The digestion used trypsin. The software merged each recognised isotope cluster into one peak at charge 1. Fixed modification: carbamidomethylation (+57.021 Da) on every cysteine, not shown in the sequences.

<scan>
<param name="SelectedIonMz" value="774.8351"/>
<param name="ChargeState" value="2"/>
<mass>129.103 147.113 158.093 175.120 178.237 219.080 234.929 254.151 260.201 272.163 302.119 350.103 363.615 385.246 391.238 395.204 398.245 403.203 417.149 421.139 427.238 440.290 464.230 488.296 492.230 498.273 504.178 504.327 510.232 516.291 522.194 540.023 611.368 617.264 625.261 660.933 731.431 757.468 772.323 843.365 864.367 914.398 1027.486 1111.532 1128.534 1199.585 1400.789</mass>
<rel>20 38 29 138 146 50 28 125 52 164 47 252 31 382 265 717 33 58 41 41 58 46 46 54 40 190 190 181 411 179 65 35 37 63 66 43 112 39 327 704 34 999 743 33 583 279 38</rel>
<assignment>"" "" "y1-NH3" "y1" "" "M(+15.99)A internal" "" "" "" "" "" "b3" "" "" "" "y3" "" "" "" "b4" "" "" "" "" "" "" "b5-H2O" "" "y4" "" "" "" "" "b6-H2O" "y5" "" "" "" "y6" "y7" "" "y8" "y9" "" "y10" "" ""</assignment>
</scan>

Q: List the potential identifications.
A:
1. SDM(+15.99)ATLAAFDN(+0.98)GYR - confident

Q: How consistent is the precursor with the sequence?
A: The calculated m/z is 774.8354, so the error is -0.4 ppm.